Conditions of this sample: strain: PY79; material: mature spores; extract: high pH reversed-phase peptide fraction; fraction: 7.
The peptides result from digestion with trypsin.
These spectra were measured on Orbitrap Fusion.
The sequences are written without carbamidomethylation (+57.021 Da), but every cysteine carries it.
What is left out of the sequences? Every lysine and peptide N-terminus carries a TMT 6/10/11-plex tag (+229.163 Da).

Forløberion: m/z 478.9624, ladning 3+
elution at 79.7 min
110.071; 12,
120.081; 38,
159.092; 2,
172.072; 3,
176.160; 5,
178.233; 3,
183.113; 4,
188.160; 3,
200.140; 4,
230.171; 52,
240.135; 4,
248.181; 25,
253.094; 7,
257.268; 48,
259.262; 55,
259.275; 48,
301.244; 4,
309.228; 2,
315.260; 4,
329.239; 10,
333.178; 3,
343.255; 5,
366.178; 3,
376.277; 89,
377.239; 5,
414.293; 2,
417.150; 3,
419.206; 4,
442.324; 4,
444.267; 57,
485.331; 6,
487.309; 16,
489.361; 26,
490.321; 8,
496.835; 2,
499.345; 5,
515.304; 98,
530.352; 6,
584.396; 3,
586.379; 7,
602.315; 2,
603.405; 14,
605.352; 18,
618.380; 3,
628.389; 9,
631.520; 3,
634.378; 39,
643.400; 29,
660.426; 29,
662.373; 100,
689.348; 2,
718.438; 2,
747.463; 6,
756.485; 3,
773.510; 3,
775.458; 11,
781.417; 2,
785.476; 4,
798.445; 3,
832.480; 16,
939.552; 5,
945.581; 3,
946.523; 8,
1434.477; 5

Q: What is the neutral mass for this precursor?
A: Neutral mass: 1433.865 Da; formula: (m/z − 1.00728) × 3.

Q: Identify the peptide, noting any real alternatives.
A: VDAFLGNLK
Estimated probability: 99%

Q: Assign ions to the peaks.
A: 120.081 = immonium F | 172.072 = int(GN) | 230.171 = tag ion | 301.244 = a1 | 329.239 = b1 | 376.277 = y1 | 444.267 = b2 | 487.309 = a3 | 489.361 = y2 | 515.304 = b3 | 586.379 = y3-NH3 | 603.405 = y3 | 634.378 = a4 | 643.400 = y4-NH3 | 660.426 = y4 | 662.373 = b4 | 747.463 = a5 | 756.485 = y5-NH3 | 773.510 = y5 | 775.458 = b5 | 832.480 = b6 | 946.523 = b7